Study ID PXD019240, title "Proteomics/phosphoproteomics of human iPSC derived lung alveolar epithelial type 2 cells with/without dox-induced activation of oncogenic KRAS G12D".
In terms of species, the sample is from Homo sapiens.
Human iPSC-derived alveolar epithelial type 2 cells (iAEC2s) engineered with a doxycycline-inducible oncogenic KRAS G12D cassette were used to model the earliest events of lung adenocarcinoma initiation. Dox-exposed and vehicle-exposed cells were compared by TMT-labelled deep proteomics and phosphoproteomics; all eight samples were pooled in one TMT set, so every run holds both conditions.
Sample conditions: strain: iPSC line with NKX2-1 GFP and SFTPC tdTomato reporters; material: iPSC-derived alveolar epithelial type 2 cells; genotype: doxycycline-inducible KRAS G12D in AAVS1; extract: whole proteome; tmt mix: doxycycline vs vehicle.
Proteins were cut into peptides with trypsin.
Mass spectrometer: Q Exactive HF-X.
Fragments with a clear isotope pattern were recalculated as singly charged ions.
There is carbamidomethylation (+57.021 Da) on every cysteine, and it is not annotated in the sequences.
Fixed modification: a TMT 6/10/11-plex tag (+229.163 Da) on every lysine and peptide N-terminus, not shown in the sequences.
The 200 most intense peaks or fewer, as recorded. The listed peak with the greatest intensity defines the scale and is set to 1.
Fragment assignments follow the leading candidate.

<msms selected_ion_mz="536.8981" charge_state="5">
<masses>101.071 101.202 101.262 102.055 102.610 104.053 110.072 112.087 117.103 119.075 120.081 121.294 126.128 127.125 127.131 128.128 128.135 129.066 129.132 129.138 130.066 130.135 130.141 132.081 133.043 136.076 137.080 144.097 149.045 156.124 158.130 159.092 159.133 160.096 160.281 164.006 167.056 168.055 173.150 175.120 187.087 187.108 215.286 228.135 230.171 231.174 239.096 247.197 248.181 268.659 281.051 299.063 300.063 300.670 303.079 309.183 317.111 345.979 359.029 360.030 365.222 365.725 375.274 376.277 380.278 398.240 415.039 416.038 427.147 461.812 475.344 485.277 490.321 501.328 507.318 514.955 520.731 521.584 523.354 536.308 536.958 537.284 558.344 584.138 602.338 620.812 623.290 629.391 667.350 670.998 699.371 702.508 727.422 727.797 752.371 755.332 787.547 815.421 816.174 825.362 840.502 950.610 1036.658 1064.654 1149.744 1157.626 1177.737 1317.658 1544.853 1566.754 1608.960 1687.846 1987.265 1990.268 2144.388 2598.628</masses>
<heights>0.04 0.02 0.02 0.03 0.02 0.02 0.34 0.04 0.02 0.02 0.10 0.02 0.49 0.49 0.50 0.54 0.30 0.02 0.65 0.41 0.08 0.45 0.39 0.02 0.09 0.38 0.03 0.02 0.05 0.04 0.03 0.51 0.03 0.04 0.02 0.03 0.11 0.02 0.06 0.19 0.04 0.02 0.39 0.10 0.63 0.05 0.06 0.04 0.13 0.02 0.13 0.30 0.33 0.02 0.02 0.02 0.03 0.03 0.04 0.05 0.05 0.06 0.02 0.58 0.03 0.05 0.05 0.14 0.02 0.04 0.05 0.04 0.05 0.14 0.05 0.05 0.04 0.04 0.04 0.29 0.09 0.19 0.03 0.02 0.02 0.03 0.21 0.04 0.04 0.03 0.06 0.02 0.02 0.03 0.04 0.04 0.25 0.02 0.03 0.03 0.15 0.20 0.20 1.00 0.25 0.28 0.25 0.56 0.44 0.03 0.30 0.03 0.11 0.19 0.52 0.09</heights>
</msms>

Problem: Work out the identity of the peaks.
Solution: {"102.055": "imm. E", "110.072": "imm. H", "112.087": "imm. R-NH3", "126.128": "reporter", "127.125": "reporter", "127.131": "reporter", "128.128": "reporter", "128.135": "reporter", "129.132": "reporter", "129.138": "reporter", "130.135": "reporter", "130.141": "reporter", "133.043": "imm. C(cam)", "136.076": "imm. Y", "137.080": "imm. Y isotope", "159.092": "imm. W", "160.096": "imm. W isotope", "175.120": "y_1", "230.171": "cleaved tag", "231.174": "cleaved tag isotope", "485.277": "y_6++", "629.391": "y_3-NH3", "752.371": "y_10++", "787.547": "b_3", "840.502": "y_5", "950.610": "b_4", "1036.658": "a_5", "1064.654": "b_5", "1149.744": "a_6", "1157.626": "y_8", "1177.737": "b_6", "1317.658": "y_9"}

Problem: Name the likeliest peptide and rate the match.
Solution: {"SIKYNIWCSTEHGNKR": "firm"}

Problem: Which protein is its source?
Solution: YTH domain-containing family protein 2 (YTHDF2, Q9Y5A9), residues 426 to 441.

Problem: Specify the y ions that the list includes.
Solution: y1, y5, y6, y8, y9 and y10.

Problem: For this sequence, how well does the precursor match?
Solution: m/z calculated: 536.8978. Resulting error: +0.6 ppm.

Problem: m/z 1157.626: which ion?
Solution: That's y_8 at m/z 1157.626, in other words the last 8 residues (STEHGNKR), charge 1+.